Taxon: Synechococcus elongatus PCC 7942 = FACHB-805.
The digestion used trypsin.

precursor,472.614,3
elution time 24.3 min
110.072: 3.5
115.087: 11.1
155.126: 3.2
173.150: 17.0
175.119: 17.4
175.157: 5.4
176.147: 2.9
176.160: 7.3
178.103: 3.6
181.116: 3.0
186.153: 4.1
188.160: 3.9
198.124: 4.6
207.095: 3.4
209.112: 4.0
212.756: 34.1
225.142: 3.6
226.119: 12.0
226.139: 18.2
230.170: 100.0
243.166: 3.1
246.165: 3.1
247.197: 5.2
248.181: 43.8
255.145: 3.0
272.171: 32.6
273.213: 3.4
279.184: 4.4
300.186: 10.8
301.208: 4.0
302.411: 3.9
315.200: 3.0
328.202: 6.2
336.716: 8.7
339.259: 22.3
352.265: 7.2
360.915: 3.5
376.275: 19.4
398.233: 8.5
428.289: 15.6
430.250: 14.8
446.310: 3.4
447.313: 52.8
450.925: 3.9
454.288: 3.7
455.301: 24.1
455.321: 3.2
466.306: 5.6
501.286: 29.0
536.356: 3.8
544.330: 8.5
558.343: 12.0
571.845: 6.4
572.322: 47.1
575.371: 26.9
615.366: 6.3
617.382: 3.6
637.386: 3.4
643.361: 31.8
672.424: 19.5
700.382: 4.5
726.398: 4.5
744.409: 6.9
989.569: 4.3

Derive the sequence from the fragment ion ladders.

The 3+ precursor ion, m/z 472.614, has neutral mass 1414.820 Da.

y ladder, read from the C-terminal end, beginning with water plus a proton (19.018):
y1 376.275: +357.257 = K(+229.16)
y2 447.313: +71.038 = A
y3 575.371: +128.058 = Q
y4 672.424: +97.053 = P
Delta mass, final y ion to intact peptide (MH+): 743.40 = a gap, not read here

The b ladder begins at 1.007 (a proton) and is read from the N-terminus:
b1 301.208: +300.201 = A with the terminal +229.16
b2 430.250: +129.042 = E
b3 501.286: +71.036 = A
b4 572.322: +71.036 = A
b5 643.361: +71.039 = A
b6 744.409: +101.048 = T

Matched to (+229.16)-AEAAATPQAK(+229.16), 1414.819 Da calc.

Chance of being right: 99%
Fragment assignments: 376.275: y1; 447.313: y2; 575.371: y3; 672.424: y4; 336.716: y4(2+); 301.208: b1; 430.250: b2; 501.286: b3; 572.322: b4; 643.361: b5; 744.409: b6; 558.343: y3-NH3; 328.202: y4-NH3(2+); 726.398: b6-H2O; 273.213: a1; 544.330: a4; 615.366: a5; 230.170: cleaved tag